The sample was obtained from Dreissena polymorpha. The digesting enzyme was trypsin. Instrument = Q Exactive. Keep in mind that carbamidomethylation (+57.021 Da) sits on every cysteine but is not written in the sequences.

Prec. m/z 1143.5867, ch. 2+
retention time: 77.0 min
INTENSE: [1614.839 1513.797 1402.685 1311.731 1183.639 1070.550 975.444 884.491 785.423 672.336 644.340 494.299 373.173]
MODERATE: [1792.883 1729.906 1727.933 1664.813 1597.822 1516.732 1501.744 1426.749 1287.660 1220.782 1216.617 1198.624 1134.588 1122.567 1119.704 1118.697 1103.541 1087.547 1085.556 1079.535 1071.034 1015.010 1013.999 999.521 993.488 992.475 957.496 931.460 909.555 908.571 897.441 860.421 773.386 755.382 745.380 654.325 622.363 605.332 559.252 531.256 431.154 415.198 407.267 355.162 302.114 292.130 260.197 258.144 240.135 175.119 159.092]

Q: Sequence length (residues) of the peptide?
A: Residue count: 19.

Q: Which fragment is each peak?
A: 260.197 [y2] | 407.267 [y3] | 494.299 [y4] | 622.363 [y5] | 785.423 [y6] | 884.491 [y7] | 999.521 [y8] | 1070.550 [y9] | 1183.639 [y10] | 1311.731 [y11] | 1426.749 [y12] | 1513.797 [y13] | 1614.839 [y14] | 1727.933 [y15] | 957.496 [y16++] | 1015.010 [y17++] | 1079.535 [y18++] | 258.144 [b2] | 373.173 [b3] | 559.252 [b4] | 672.336 [b5] | 773.386 [b6] | 860.421 [b7] | 975.444 [b8] | 1103.541 [b9] | 1216.617 [b10] | 1287.660 [b11] | 644.340 [b11++] | 1402.685 [b12] | 1501.744 [b13] | 1664.813 [b14] | 1792.883 [b15] | 1013.999 [b17++] | 605.332 [y5-NH3] | 1597.822 [y14-NH3] | 1071.034 [y18-NH3++] | 240.135 [b2-H2O] | 355.162 [b3-H2O] | 654.325 [b5-H2O] | 755.382 [b6-H2O] | 1198.624 [b10-H2O] | 931.460 [b16-H2O++] | 531.256 [a4] | 1134.588 [precursor-H2O++] | 292.130 [internal-YQ] | 302.114 [internal-DW] | 415.198 [internal-DWL] | 431.154 [internal-EDW] | 159.092 [imm. W]

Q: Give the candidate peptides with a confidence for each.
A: {"KEDWLTSDKLADVYQSFIK": "99%"}

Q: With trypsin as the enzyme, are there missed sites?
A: missed=2; after K1 and K9.

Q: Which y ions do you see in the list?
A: y2, y3, y4, y5, y6, y7, y8, y9, y10, y11, y12, y13, y14, y15, y16, y17 and y18.